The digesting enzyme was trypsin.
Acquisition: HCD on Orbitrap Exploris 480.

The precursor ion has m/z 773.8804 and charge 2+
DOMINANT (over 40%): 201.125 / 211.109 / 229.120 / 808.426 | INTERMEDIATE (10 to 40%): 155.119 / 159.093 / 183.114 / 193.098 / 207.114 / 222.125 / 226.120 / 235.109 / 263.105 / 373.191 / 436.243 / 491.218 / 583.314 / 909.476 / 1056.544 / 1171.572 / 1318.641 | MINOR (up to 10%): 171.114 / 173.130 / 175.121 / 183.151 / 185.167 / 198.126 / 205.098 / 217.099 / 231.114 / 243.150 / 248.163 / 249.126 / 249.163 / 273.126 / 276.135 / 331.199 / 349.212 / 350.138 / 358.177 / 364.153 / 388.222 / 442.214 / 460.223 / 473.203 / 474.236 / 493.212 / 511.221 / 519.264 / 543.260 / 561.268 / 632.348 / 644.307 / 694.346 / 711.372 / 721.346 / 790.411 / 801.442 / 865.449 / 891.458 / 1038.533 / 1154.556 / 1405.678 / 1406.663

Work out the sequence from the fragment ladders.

The 2+ precursor ion, m/z 773.8804, has neutral mass 1545.746 Da.

Reading the y ions from the C-terminus, with water plus a proton (19.018) as the start:
y2 248.163: +229.145 = a gap consistent with K + T
y3 349.212: +101.049 = T
y4 436.243: +87.031 = S
y5 583.314: +147.071 = F
y6 711.372: +128.058 = Q
y7 808.426: +97.054 = P
y8 909.476: +101.050 = T
y9 1056.544: +147.068 = F
y10 1171.572: +115.028 = D
y11 1318.641: +147.069 = F
y12 1405.678: +87.037 = S
Last y ion to MH+: 141.08 = V with the terminal +42.01

Reading the b ions from the N-terminus, with a proton (1.007) as the start:
b2 229.120: +228.113 = a gap consistent with D + L/I, or E + V, or M + P
b4 491.218: +262.098 = a gap consistent with D + F, or M + M

Sequence with mass gaps: (+42.01)-VSFDFTPQFST<229.145>.

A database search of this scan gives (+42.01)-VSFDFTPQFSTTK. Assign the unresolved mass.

TK weighs 229.143, for the gap of 229.145.
Calculated mass 1545.735 Da; observed 1545.746 Da.

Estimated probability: 90%
Matched peaks: internal-PQ-CO at 198.13; a2 at 201.13; internal-SF-CO at 207.11; b2-H2O at 211.11; internal-SF-H2O at 217.10; internal-PQ at 226.12; b2 at 229.12; internal-FT-H2O at 231.11; internal-SF at 235.11; y2 at 248.16; internal-FT at 249.13; internal-FD at 263.11; internal-QF at 276.14; y3-H2O at 331.20; y3 at 349.21; internal-SFD at 350.14; b3-H2O at 358.18; internal-DFT at 364.15; internal-PQF at 373.19; y4 at 436.24; internal-PQFS at 460.22; b4-H2O at 473.20; internal-FTPQ at 474.24; b4 at 491.22; internal-FDFT at 511.22; internal-PQFST at 561.27; y5 at 583.31; y6-NH3 at 694.35; y6 at 711.37; y7-H2O at 790.41; y7 at 808.43; y8-H2O at 891.46; y8 at 909.48; y9-H2O at 1038.53; y9 at 1056.54; y10 at 1171.57; y11 at 1318.64; y12 at 1405.68